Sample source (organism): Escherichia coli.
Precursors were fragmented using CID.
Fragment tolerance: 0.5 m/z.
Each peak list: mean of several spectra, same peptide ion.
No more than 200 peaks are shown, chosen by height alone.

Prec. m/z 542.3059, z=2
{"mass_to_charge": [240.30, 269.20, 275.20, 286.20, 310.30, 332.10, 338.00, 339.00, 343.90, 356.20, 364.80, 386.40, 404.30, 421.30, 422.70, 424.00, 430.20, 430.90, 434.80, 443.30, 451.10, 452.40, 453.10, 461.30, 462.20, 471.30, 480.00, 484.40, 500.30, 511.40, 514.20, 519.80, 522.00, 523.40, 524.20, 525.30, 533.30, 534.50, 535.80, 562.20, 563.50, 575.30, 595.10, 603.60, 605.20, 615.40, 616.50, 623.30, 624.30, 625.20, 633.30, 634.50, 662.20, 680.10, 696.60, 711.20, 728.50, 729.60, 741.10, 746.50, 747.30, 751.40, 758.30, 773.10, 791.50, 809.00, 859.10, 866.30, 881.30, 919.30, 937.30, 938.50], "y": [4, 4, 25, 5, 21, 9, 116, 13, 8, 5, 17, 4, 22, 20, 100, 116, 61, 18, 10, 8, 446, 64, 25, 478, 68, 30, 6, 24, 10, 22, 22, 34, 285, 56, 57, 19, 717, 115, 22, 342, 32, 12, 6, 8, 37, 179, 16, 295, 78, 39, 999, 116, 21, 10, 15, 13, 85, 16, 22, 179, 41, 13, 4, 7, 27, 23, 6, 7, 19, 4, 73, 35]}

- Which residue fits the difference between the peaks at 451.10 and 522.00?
  Peak-to-peak difference 70.90; matches alanine (A), residue mass 71.04.

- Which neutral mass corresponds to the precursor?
  First m/z − 1.00728, then × 2: 1082.597 Da.

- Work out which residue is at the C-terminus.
  K, lysine.

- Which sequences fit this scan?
  Q[Gln->pyro-Glu]IIIATGEGAK
Chance of being right: 0.99
Could also be: none

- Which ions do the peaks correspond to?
  275.20 is y3; 310.30 is a3; 338.00 is b3; 404.30 is y4; 430.20 is y9^2+; 451.10 is b4; 461.30 is y5; 462.20 is y5 isotope; 522.00 is b5; 533.30 is p-H2O^2+; 562.20 is y6; 605.20 is b6-H2O; 623.30 is b6; 624.30 is b6 isotope; 633.30 is y7; 662.20 is b7-H2O; 746.50 is y8; 791.50 is b8-H2O; 937.30 is b10

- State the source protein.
  Alkyl hydroperoxide reductase subunit F (ahpF, P35340), residues 496 to 506.

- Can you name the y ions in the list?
  y3, y4, y5, y6, y7, y8 and y9.

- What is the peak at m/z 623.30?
  Peak at m/z 623.30, assigned b6: the first 6 residues (QIIIAT), charge 1+.

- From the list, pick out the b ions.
  b3, b4, b5, b6 and b10.